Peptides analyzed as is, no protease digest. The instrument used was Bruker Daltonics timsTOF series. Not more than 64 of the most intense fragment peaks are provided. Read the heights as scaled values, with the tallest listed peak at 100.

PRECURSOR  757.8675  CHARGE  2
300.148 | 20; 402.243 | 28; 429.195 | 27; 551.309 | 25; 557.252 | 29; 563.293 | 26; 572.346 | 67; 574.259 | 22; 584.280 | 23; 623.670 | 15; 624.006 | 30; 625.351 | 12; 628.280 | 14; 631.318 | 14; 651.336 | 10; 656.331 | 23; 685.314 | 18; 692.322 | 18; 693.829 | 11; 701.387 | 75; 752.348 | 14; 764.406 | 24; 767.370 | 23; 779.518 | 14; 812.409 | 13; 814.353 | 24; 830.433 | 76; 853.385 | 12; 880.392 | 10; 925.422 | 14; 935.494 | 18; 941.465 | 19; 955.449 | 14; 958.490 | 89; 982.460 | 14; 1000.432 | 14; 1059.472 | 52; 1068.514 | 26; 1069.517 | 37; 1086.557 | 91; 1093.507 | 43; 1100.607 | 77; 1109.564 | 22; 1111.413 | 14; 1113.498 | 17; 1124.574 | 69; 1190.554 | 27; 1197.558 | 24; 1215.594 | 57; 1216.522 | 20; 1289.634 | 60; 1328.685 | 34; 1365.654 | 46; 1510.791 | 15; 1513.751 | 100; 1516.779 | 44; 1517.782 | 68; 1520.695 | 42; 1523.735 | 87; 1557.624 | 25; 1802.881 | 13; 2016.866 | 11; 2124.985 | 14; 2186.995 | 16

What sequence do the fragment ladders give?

From precursor m/z 757.8675 and charge 2+, the neutral mass comes to 1513.720 Da.

y-ion series, C-terminus onward, starting at 19.018 (water plus a proton):
y 402.243: +383.225 = residues not identified by this step
y 572.346: +170.103 = a gap (could be A + V, or G + L/I, in either order)
y 701.387: +129.041 = E
y 830.433: +129.046 = E
y 958.490: +128.057 = Q
y 1086.557: +128.067 = Q
y 1215.594: +129.037 = E
y 1328.685: +113.091 = L/I
Delta mass, final y ion to intact peptide (MH+): 186.04 = residues not identified by this step

For the b series, read from the N-terminus and start from a proton (1.007):
b 300.148: +299.141 = residues not identified by this step
b 429.195: +129.047 = E
b 557.252: +128.057 = Q
b 685.314: +128.062 = Q
b 814.353: +129.039 = E
b 1000.432: +186.079 = a gap (could be W, or A + D, or E + G, in either order)
b 1113.498: +113.066 = L/I
Final b -> MH+ less water: 383.22 = residues not identified by this step

The complement of y 572.346 lies 57.04 from b 1000.432: G

Combined: [186.04]LEQQEEGL[383.225]. These steps give only the mass of each gap. L stands for leucine or isoleucine, which have the same mass.

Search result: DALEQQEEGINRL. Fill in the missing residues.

186.04 Da is DA, whose residues add up to 186.064.
383.225 Da is NRL, whose residues add up to 383.228.
Total: 1513.737 Da calculated, 1513.720 Da from the precursor.

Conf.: 99%
Assigned peaks: 402.243 -> y3, 572.346 -> y5, 701.387 -> y6, 830.433 -> y7, 958.490 -> y8, 1086.557 -> y9, 1215.594 -> y10, 1328.685 -> y11, 300.148 -> b3, 429.195 -> b4, 557.252 -> b5, 685.314 -> b6, 814.353 -> b7, 1000.432 -> b9, 1113.498 -> b10, 692.322 -> b12++, 812.409 -> y7-H2O, 941.465 -> y8-NH3, 1069.517 -> y9-NH3, 1197.558 -> y10-H2O, 656.331 -> y11-NH3++, 1365.654 -> b12-H2O